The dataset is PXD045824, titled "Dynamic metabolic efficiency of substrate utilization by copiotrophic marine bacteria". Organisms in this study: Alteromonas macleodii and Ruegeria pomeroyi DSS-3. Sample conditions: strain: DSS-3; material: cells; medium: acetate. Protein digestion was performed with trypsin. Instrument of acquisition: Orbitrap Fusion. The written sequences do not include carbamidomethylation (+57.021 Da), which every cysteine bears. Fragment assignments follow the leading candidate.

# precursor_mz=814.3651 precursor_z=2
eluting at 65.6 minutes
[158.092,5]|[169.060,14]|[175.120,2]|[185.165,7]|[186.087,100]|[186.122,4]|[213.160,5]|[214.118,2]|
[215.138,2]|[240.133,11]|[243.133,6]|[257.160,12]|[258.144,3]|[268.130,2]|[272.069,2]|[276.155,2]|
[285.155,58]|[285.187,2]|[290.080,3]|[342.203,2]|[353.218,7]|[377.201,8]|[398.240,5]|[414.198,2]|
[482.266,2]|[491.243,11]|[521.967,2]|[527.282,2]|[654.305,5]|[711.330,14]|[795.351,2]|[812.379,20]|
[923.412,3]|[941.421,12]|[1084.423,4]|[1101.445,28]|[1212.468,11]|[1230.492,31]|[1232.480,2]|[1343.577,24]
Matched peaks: {"276.16": "y_2", "377.20": "y_3", "491.24": "y_4", "654.31": "y_5", "711.33": "y_6", "812.38": "y_7", "941.42": "y_8", "1101.45": "y_9", "1230.49": "y_10", "1343.58": "y_11", "186.09": "b_2", "285.16": "b_3", "398.24": "b_4", "527.28": "b_5", "258.14": "y_2-H2O", "795.35": "y_7-NH3", "923.41": "y_8-H2O", "1084.42": "y_9-NH3", "169.06": "b_2-NH3", "268.13": "b_3-NH3", "158.09": "a_2", "257.16": "a_3", "185.17": "int VL-CO", "186.12": "int NV-CO", "213.16": "int VL", "214.12": "int NV", "215.14": "int LE-CO", "243.13": "int LE", "272.07": "int EC-H2O", "290.08": "int EC", "342.20": "int VLE"}
Likeliest peptide: ANVLECETGYNTEK, 0.99
Modifications: only the fixed ones | Chemical formula: C67H106N18O27S | Calculated mass: 1626.7196 Da | Precursor error: -2.4 ppm | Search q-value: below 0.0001 | From protein: Branched-chain amino acid ABC transporter, periplasmic branched-chain amino acid binding protein, putative (SPO3291, Q5LNC1) | Protein positions: 65-78 | Organism: Ruegeria pomeroyi | Measured neutral mass: 1626.716 Da | Order not shown by the fragments: A1-N2, E13-K14